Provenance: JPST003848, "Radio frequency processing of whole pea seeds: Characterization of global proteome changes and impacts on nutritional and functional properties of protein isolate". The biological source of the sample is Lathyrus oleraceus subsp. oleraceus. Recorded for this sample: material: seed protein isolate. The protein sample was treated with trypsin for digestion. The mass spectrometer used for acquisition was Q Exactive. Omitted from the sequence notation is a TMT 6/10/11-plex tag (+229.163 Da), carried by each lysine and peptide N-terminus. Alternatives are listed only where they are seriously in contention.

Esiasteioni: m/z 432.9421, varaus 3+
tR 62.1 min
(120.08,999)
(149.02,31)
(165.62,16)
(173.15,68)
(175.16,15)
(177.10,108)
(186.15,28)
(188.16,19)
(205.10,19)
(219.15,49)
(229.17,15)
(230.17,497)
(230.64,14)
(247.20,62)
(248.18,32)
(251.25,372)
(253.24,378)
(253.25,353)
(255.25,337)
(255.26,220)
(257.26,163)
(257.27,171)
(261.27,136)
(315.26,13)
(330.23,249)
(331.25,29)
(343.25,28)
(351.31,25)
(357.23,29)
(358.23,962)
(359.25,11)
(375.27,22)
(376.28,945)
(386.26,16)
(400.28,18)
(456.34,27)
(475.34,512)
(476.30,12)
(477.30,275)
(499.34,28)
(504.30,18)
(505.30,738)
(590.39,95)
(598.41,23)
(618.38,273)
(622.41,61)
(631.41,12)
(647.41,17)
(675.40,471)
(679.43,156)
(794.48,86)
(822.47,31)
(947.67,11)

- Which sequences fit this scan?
  QFLGFVK
Chance of being right: 99%
Next best: none

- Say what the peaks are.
  120.08: immonium F | 177.10: int. GF-CO | 205.10: int. GF | 230.17: tag ion | 330.23: a1 | 358.23: b1 | 359.25: y1-NH3 | 376.28: y1 | 475.34: y2 | 477.30: a2 | 505.30: b2 | 590.39: a3 | 618.38: b3 | 622.41: y3 | 647.41: a4 | 675.40: b4 | 679.43: y4 | 794.48: a5 | 822.47: b5